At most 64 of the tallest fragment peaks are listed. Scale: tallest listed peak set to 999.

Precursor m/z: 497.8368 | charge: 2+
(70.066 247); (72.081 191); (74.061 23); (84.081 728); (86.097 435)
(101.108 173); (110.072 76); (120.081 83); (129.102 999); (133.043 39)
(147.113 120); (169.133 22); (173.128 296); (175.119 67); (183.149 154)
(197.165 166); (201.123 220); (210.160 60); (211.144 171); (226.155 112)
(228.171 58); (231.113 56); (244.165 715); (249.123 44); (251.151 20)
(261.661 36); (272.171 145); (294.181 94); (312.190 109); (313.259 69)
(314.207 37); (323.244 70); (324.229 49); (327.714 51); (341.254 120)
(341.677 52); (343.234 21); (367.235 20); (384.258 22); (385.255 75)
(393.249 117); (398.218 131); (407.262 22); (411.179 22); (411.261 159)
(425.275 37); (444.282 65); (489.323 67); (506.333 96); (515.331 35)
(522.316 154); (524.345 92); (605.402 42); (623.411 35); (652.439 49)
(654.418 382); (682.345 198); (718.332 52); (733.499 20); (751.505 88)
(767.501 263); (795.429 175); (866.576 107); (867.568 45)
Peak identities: 147.113 y1 +K | 244.165 y2 +P | 343.234 y3 +V | 444.282 y4 +T | 654.418 y6 +PI | 327.714 y6^2 | 767.501 y7 +L | 384.258 y7^2 | 866.576 y8 +V | 228.171 b2 +KV | 341.254 b3 +L | 652.439 b6 +PIT | 751.505 b7 +V | 129.102 y1-H2O | 226.155 y2-H2O | 425.275 y8-NH3^2 | 210.160 b2-H2O | 211.144 b2-NH3 | 323.244 b3-H2O | 324.229 b3-NH3 | 733.499 b7-H2O | 101.108 a1 | 313.259 a3 | 489.323 precursor-NH3^2 | 294.181 internal-PIT-H2O | 312.190 internal-PIT | 411.261 internal-PITV | 70.066 imm(P) | 72.081 imm(V) | 74.061 imm(T) | 84.081 imm(K-NH3) | 86.097 imm(L/I)
Possible identities:
1. KVLPITVPK (99%)
Modified residues: none | Elemental formula: C48H87N11O11 | Theoretical neutral mass: 993.6587 Da | Error: +0.4 ppm | Backbone bonds with an ion: 7 of 8 | Source protein: Targeting protein for Xklp2 (TPX2, Q9ULW0) | Position in protein: 477-485 | Taxon: Homo sapiens | Precursor neutral mass: 993.659 Da | Stretches of unproven order: P4-I5
Further peaks fit a co-eluting peptide: SLLC[+57.0215]HLPR/2 at m/z 498.28, with 175.119 y1 | 201.123 b2 | 272.171 y2 | 314.207 b3 | 385.255 y3 | 522.316 y4 | 682.345 y5 | 795.429 y6

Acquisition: The specimen is from Homo sapiens. Conditions of this sample: run type: fraction series; strain: MHCC97H; material: cells; health: hepatocellular carcinoma; method: Q Exactive, data-dependent LC-MS/MS; fraction: fraction 13. Fragmentation technique: HCD.